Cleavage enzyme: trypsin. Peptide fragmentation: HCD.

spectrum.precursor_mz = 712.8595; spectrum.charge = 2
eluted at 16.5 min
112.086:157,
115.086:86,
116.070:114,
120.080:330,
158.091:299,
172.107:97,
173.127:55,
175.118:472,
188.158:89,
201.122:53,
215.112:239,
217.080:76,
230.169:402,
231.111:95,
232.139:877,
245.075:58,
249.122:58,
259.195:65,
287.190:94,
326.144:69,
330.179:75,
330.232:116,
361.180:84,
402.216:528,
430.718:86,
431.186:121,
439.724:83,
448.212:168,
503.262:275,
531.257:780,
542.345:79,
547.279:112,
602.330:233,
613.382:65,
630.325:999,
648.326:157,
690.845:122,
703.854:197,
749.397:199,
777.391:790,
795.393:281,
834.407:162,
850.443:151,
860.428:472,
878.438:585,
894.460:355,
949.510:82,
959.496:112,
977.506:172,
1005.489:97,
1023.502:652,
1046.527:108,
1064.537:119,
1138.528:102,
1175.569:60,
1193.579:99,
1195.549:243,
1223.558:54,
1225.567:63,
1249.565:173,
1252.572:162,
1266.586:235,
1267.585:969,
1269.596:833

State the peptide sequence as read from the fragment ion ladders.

The precursor at m/z 712.8595 with charge 2+ has a neutral mass of 1423.704 Da.

The y-ion series, read from the C-terminus, with a start of 19.018 (water plus a proton):
y1 175.118: +156.100 = R
y2 232.139: +57.021 = G
y3 361.180: +129.041 = E
y4 448.212: +87.032 = S
y5 547.279: +99.067 = V
y6 648.326: +101.047 = T
y7 795.393: +147.067 = F
y8 894.460: +99.067 = V
y9 1023.502: +129.042 = E
y10 1138.528: +115.026 = D
The gap from the last y ion to the whole peptide (MH+) is 286.18, which corresponds to G with the terminal +229.16

With a proton (1.007) as the starting point, the b ladder from the N-terminus reads:
b1 287.190: +286.183 = G with the terminal +229.16
b2 402.216: +115.026 = D
b3 531.257: +129.041 = E
b4 630.325: +99.068 = V
b5 777.391: +147.066 = F
b6 878.438: +101.047 = T
b7 977.506: +99.068 = V
b8 1064.537: +87.031 = S
b9 1193.579: +129.042 = E
The whole peptide (MH+ - H2O) lies 213.12 above the last b ion, matching maybe G + R, or N + V; order not shown

The peptide [+229.1629]-GDEVFTVSEGR is the match, with a theoretical mass of 1423.715 Da.

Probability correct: 99%
Assigned peaks:
112.086 immonium R-NH3
120.080 immonium F
158.091 y1-NH3
173.127 int TV-CO
175.118 y1
201.122 int TV
215.112 y2-NH3
217.080 int SE
230.169 cleaved tag
231.111 int FT-H2O
232.139 y2
245.075 int DE
249.122 int FT
259.195 a1
287.190 b1
361.180 y3
402.216 b2
431.186 y4-NH3
448.212 y4
503.262 a3
531.257 b3
547.279 y5
602.330 a4
630.325 b4
648.326 y6
703.854 p-H2O^2
749.397 a5
777.391 b5
795.393 y7
850.443 a6
860.428 b6-H2O
878.438 b6
894.460 y8
949.510 a7
959.496 b7-H2O
977.506 b7
1005.489 y9-H2O
1023.502 y9
1046.527 b8-H2O
1064.537 b8
1138.528 y10
1175.569 b9-H2O
1193.579 b9